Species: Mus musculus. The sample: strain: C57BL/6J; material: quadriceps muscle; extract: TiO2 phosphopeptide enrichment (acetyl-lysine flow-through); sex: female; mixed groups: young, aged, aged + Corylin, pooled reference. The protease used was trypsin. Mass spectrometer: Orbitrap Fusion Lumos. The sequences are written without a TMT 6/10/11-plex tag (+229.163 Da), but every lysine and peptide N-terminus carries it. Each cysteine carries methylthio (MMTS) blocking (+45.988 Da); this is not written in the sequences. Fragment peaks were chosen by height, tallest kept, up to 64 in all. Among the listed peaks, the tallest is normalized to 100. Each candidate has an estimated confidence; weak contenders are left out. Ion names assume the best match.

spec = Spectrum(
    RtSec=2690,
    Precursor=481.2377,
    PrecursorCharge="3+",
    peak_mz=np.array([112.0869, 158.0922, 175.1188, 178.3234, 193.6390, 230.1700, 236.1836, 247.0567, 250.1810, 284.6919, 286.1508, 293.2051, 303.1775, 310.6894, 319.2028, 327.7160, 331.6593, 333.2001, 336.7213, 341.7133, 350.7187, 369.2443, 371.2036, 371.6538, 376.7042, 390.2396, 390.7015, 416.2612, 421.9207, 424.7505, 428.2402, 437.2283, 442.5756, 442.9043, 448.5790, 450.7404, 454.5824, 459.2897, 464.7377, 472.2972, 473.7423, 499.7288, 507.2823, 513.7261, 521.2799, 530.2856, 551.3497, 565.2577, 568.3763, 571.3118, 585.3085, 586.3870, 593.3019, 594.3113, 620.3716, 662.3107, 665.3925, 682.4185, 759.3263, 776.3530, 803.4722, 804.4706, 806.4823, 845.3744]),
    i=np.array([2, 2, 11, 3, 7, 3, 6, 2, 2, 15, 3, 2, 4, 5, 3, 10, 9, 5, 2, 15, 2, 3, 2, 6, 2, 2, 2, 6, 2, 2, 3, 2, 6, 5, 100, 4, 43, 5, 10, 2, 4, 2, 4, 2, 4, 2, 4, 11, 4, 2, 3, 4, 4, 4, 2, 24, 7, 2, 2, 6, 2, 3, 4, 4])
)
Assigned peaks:
  112.0869 imm(R-NH3)
  158.0922 y1-NH3
  175.1188 y1
  193.6390 b1²⁺
  230.1700 whole tag
  247.0567 int PC
  250.1810 b2²⁺
  284.6919 b3-H3PO4²⁺
  286.1508 y2-NH3
  303.1775 y2
  331.6593 y5²⁺
  341.7133 b4-H3PO4²⁺
  390.2396 b5-H3PO4²⁺
  390.7015 b4²⁺
  416.2612 y3
  448.5790 precursor-H3PO4³⁺
  464.7377 b6-H3PO4²⁺
  513.7261 b6²⁺
  521.2799 b7-H3PO4²⁺
  565.2577 y4
  568.3763 b3-H3PO4
  585.3085 b8-H3PO4²⁺
  662.3107 y5
  682.4185 b4-H3PO4
  759.3263 y6-NH3
  776.3530 y6
  845.3744 y7-H3PO4
Rank 1: RLS[Phospho]NPCIQR
Estimated probability: 0.99
Modified residues: phosphorylation on S3
Chemical formula: C53[13C]4H102N18[15N]O18PS2
Calculated monoisotopic mass: 1440.6934 Da
Matched intensity: 60%
Bond coverage: 8 of 8
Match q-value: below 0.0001
Protein's organism: Mus musculus
Observed mass: 1440.691 Da